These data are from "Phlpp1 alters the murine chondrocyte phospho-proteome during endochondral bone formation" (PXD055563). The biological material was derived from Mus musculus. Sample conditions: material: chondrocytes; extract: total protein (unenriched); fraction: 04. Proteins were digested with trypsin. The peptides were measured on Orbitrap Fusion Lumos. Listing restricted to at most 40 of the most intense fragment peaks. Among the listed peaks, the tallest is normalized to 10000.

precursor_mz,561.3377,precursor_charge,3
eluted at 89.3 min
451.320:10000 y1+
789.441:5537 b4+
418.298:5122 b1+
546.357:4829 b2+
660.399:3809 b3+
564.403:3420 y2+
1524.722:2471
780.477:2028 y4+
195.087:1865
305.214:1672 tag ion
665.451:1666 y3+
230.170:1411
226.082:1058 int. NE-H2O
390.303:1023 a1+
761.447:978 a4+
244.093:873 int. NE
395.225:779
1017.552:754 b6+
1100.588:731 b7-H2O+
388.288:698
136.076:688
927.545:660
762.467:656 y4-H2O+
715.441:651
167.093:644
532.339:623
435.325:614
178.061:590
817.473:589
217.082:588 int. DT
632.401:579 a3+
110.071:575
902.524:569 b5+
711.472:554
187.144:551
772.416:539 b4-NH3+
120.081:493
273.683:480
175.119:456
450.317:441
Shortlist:
1) (+304.21)-LQNELDTLK(+304.21) - 0.99
Modifications: a TMTpro tag on the N-terminus and a TMTpro tag on K9
Molecular formula: C62[13C]14H130N14[15N]4O23
Share of listed intensity explained: 75%
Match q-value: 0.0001
Residues whose order the peaks leave open: none